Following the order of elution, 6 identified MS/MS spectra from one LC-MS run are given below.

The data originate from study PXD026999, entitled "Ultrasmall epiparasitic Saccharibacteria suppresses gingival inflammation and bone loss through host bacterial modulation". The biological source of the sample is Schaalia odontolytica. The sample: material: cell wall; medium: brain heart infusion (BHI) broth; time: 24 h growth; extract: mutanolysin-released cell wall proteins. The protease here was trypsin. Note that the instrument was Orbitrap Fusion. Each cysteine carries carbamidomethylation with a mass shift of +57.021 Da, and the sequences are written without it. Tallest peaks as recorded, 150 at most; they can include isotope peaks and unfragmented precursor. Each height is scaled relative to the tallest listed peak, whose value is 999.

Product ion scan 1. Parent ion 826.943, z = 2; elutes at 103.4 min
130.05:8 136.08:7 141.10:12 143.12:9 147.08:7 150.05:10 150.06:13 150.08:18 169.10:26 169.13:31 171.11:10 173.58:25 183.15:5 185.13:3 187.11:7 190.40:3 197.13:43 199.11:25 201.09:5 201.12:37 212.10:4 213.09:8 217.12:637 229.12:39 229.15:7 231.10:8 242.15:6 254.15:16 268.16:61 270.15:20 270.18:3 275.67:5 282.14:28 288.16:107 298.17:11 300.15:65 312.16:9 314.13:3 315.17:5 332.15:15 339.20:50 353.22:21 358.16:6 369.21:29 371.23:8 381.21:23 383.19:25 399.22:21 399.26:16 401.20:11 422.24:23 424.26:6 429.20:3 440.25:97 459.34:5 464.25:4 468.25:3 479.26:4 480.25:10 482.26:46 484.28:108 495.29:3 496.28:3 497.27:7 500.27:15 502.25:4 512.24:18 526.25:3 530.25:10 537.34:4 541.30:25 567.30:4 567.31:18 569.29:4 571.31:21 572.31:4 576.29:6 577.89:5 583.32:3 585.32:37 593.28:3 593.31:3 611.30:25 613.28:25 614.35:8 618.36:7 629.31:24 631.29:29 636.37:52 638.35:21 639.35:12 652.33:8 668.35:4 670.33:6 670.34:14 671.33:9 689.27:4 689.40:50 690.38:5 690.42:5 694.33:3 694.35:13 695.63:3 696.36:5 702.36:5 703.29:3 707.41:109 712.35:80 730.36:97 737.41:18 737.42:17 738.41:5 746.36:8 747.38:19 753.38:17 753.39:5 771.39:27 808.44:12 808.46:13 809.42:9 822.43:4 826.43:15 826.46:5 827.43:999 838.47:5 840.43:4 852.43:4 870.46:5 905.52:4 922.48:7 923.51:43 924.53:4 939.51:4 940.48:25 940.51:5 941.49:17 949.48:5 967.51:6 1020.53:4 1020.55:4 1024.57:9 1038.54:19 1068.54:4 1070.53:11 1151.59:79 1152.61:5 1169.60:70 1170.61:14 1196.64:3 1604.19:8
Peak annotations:
- 217.12: y2+ +PT
- 288.16: y3+ +A
- 484.28: y5+ +PV
- 585.32: y6+ +T
- 923.51: y9+ +PIQ
- 1024.57: y10+ +T
- 229.12: b2+ +EV
- 300.15: b3+ +A
- 399.22: b4+ +V
- 500.27: b5+ +T
- 629.31: b6+ +E
- 730.36: b7+ +T
- 940.48: b9+ +PI
- 1068.54: b10+ +Q
- 1169.60: b11+ +T
- 199.11: y2-H2O+
- 270.15: y3-H2O+
- 369.21: y4-H2O+
- 567.31: y6-H2O+
- 696.36: y7-NH3+
- 808.46: y8-H2O+
- 905.52: y9-H2O+
- 282.14: b3-H2O+
- 381.21: b4-H2O+
- 482.26: b5-H2O+
- 611.30: b6-H2O+
- 712.35: b7-H2O+
- 922.48: b9-H2O+
- 1151.59: b11-H2O+
- 201.12: a2+
- 371.23: a4+
- 702.36: a7+
- 141.10: int. AP-CO
- 143.12: int. VA-CO
- 169.10: int. AP
- 169.13: int. PV-CO
- 171.11: int. VA
- 197.13: int. PV
- 213.09: int. TE-H2O
- 231.10: int. TE
- 268.16: int. PVA
- 298.17: int. TPV
- 314.13: int. TET-H2O
- 332.15: int. TET
- 339.20: int. PIQ
- 401.20: int. AVTE
- 429.20: int. TETP
- 440.25: int. TPIQ
- 636.37: int. PIQTPV
- 941.49: b9+ M+1
Candidate sequences:
* EVAVTETPIQTPVAPT (confidence 99%)
Formula: C73H121N17O26
Monoisotopic mass: 1651.8669 Da
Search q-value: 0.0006
Neutral mass: 1651.871 Da

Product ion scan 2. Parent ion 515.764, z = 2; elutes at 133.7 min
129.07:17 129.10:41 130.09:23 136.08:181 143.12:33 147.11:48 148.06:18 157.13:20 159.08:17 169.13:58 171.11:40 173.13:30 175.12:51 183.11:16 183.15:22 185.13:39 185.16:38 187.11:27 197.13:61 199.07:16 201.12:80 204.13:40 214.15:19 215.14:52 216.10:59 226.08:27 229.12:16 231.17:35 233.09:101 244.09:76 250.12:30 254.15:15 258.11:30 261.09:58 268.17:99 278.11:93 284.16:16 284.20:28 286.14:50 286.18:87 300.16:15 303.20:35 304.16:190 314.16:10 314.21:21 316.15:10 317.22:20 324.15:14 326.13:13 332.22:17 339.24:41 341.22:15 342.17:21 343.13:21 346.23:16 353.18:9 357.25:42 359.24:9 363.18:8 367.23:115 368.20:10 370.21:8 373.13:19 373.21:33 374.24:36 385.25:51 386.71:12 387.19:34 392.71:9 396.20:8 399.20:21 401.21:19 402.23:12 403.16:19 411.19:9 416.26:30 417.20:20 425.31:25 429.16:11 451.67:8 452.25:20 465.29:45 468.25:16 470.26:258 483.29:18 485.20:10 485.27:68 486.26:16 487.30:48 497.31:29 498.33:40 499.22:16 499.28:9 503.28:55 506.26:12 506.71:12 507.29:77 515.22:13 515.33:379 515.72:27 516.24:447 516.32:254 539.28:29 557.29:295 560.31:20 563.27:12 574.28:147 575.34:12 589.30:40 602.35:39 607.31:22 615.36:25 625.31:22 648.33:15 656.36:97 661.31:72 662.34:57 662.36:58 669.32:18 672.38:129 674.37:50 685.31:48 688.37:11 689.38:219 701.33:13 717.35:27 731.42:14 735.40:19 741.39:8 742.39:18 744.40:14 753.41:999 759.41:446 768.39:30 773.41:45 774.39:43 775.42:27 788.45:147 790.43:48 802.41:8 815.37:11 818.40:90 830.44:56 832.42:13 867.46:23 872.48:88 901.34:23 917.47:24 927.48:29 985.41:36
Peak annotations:
- 147.11: y1+ +K
- 373.21: y3+ +PE
- 470.26: y4+ +P
- 557.29: y5+ +S
- 656.36: y6+ +V
- 753.41: y7+ +P
- 867.46: y8+ +N
- 278.11: b2+ +YN
- 129.10: y1-H2O+
- 130.09: y1-NH3+
- 452.25: y4-H2O+
- 539.28: y5-H2O+
- 735.40: y7-H2O+
- 368.20: y7-H2O++
- 261.09: b2-NH3+
- 250.12: a2+
- 284.16: int. PVS
- 324.15: int. PPE
- 411.19: int. SPPE
- 607.31: int. PVSPPE
- 136.08: Imm-Y
Candidate sequences:
* YNPVSPPEK (confidence 99%)
Formula: C47H71N11O15
Monoisotopic mass: 1029.5131 Da
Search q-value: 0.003
Neutral mass: 1029.513 Da

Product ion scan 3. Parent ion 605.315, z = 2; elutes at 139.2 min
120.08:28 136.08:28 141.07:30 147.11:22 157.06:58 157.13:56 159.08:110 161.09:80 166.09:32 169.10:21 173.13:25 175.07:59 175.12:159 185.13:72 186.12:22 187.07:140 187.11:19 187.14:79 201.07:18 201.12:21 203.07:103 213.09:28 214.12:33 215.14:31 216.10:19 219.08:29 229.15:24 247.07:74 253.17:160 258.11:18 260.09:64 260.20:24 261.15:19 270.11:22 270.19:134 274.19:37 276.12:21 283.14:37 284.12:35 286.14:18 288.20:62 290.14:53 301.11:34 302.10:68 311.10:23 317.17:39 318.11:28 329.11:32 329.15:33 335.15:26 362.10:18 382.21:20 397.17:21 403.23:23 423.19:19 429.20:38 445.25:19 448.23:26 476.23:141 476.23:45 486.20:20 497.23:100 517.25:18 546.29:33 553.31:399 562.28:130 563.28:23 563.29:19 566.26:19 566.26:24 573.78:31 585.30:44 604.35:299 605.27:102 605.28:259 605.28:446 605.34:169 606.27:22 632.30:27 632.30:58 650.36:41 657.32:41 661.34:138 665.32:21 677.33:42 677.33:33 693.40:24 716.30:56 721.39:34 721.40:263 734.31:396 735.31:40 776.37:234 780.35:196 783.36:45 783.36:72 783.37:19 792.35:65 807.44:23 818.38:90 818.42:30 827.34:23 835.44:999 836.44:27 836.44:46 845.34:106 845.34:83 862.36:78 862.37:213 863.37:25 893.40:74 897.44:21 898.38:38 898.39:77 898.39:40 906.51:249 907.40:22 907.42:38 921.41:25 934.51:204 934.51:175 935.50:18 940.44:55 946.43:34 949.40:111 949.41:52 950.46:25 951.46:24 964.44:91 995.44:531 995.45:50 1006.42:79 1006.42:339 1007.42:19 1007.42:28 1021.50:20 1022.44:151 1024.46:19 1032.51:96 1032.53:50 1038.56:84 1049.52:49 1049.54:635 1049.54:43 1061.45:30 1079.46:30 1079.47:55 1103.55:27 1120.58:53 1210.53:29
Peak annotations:
- 161.09: y2+ +AA
- 276.12: y3+ +D
- 657.32: y7+
- 940.44: y10+ +PGE
- 270.19: b2+ +LR
- 553.31: b5+ +PGE
- 650.36: b6+ +P
- 721.40: b7+ +A
- 835.44: b8+ +N
- 934.51: b9+ +V
- 1049.54: b10+ +D
- 1120.58: b11+ +A
- 258.11: y3-H2O+
- 253.17: b2-NH3+
- 317.17: b6-NH3++
- 818.42: b8-NH3+
- 1032.51: b10-NH3+
- 1103.55: b11-NH3+
- 693.40: a7+
- 807.44: a8+
- 906.51: a9+
- 283.14: int. PAN
- 284.12: int. PGE
- 286.14: int. VDA
- 329.15: int. NVD
- 382.21: int. PANV
- 497.23: int. PANVD
- 566.26: int. PGEPAN
- 836.44: b8+ M+1
Candidate sequences:
* LRPGEPANVDAA (confidence 99%)
Formula: C51H84N16O18
Monoisotopic mass: 1208.6149 Da
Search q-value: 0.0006
Neutral mass: 1208.615 Da

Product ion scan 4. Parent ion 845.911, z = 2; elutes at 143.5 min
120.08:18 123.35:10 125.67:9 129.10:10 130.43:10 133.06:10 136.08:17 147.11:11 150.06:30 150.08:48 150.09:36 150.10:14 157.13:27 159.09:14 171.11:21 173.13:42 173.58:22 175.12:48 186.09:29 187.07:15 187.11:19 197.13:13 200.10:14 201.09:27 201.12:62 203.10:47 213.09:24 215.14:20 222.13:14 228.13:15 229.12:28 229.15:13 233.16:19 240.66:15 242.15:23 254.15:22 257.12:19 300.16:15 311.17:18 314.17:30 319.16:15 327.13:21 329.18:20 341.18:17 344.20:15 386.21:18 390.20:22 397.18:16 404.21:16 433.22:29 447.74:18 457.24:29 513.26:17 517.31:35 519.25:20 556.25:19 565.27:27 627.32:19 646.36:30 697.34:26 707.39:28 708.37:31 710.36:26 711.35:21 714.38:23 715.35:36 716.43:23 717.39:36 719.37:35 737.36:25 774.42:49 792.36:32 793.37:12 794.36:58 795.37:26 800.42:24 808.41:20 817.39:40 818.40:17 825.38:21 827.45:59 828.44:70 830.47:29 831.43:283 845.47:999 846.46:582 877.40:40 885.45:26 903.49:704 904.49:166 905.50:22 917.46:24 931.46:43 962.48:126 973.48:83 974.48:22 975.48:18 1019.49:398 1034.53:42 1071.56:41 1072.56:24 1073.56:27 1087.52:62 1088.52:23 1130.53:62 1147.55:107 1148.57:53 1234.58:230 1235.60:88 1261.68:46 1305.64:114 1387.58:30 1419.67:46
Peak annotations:
- 175.12: y1+ +R
- 517.31: y5+
- 646.36: y6+ +E
- 717.39: y7+ +A
- 774.42: y8+ +G
- 831.43: y9+ +G
- 962.48: y10+ +M
- 1019.49: y11+ +G
- 1147.55: y12+ +Q
- 1234.58: y13+ +S
- 1305.64: y14+ +A
- 1419.67: y15+ +N
- 201.12: b2+ +SI
- 386.21: b4+ +AN
- 457.24: b5+ +A
- 1130.53: y12-NH3+
- 565.27: y12-H2O++
- 254.15: b3-H2O+
- 711.35: b8-H2O+
- 173.13: a2+
- 186.09: int. GGA
- 257.12: int. ANA
Candidate sequences:
* SIANASQGMGGAESAALR (confidence 99%)
Formula: C67H115N23O26S
Monoisotopic mass: 1689.8104 Da
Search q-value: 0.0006
Neutral mass: 1689.807 Da

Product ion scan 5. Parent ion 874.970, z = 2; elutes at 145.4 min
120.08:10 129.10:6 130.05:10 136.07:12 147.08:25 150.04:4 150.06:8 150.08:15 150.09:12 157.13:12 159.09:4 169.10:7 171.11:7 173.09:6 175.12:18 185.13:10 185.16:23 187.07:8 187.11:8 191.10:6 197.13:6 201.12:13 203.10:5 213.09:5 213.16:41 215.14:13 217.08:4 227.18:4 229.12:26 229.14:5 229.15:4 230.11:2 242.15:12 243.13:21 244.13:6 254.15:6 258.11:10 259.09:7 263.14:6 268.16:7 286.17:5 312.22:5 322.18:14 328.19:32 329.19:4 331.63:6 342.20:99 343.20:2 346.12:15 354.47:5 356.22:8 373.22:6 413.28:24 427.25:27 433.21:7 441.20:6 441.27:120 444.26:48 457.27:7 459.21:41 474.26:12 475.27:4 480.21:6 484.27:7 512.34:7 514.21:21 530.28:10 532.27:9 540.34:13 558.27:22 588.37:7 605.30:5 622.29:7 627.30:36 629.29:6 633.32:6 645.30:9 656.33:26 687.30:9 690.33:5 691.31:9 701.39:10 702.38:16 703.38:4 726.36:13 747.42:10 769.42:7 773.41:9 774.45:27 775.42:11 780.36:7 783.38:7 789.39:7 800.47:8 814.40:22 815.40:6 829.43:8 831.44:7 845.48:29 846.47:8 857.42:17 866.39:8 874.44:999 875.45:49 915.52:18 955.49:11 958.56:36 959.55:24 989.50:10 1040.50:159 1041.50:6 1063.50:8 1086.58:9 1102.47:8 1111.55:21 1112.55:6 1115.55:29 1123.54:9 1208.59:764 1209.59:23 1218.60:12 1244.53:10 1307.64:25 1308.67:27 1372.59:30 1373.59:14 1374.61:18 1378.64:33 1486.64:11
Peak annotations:
- 175.12: y1+ +R
- 373.22: y3+ +PT
- 444.26: y4+ +A
- 656.33: y6+ +PD
- 814.40: y8+ +GT
- 1040.50: y10+ +PE
- 1208.59: y12+ +PA
- 1307.64: y13+ +V
- 213.16: b2+ +IV
- 342.20: b3+ +E
- 441.27: b4+ +V
- 540.34: b5+ +V
- 185.16: a2+
- 413.28: a4+
- 512.34: a5+
- 169.10: int. PA
- 187.07: int. EG
- 197.13: int. VP
- 201.12: int. VE-CO
- 213.09: int. PD
- 229.12: int. VE
- 328.19: int. VEV
- 427.25: int. VEVV
- 329.19: int. VEV M+1
- 343.20: b3+ M+1
- 815.40: y8+ M+1
- 1041.50: y10+ M+1
- 1209.59: y12+ M+1
Candidate sequences:
* IVEVVPAPEGTPDAPTR at M+1 (confidence 99%)
Formula: C77H126N20O26
Monoisotopic mass: 1746.9152 Da
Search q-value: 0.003
Neutral mass: 1747.925 Da (M+1 peak)

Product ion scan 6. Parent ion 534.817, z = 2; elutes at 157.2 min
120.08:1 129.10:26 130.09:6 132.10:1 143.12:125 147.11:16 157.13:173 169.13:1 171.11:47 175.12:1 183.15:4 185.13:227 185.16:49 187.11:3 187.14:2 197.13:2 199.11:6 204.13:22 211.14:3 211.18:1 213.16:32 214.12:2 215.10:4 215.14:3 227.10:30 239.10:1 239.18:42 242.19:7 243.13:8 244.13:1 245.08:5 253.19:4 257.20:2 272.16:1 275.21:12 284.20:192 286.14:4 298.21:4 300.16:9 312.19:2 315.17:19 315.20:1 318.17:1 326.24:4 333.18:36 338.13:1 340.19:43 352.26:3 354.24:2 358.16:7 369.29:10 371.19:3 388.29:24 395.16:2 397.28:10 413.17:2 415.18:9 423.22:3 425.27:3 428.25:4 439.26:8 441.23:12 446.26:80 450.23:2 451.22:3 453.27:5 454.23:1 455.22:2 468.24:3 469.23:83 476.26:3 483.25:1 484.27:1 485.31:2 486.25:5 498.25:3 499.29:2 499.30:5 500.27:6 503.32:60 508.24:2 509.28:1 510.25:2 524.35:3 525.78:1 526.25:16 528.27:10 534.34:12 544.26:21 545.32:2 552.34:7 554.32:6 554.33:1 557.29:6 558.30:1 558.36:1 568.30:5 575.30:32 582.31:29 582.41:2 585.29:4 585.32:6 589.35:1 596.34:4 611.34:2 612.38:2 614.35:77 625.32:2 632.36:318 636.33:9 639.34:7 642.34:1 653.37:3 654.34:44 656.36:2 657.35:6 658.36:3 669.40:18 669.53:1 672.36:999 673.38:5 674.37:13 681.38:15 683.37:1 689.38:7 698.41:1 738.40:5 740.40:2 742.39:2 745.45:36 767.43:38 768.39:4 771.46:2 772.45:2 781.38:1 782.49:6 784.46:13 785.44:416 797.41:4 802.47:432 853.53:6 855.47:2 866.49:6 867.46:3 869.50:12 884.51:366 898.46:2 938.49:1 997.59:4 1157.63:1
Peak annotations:
- 147.11: y1+ +K
- 204.13: y2+ +G
- 333.18: y3+ +E
- 446.26: y4+ +L
- 575.30: y5+ +E
- 672.36: y6+ +P
- 785.44: y7+ +L
- 884.51: y8+ +V
- 997.59: y9+ +L
- 499.30: y9++
- 185.13: b2+ +AL
- 284.20: b3+ +V
- 397.28: b4+ +L
- 129.10: y1-H2O+
- 130.09: y1-NH3+
- 187.11: y2-NH3+
- 315.17: y3-H2O+
- 428.25: y4-H2O+
- 557.29: y5-H2O+
- 654.34: y6-H2O+
- 767.43: y7-H2O+
- 866.49: y8-H2O+
- 157.13: a2+
- 369.29: a4+
- 183.15: int. LP-CO
- 185.16: int. LV-CO
- 199.11: int. PE-CO
- 211.14: int. LP
- 213.16: int. LV
- 215.14: int. EL-CO
- 227.10: int. PE
- 243.13: int. EL
- 300.16: int. LEG
- 326.24: int. LVL
- 340.19: int. LPE
- 439.26: int. VLPE
- 453.27: int. LPEL
- 469.23: int. PELE
- 526.25: int. PELEG
Candidate sequences:
* ALVLPELEGK (confidence 99%)
Formula: C49H85N11O15
Monoisotopic mass: 1067.6227 Da
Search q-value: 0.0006
Neutral mass: 1067.619 Da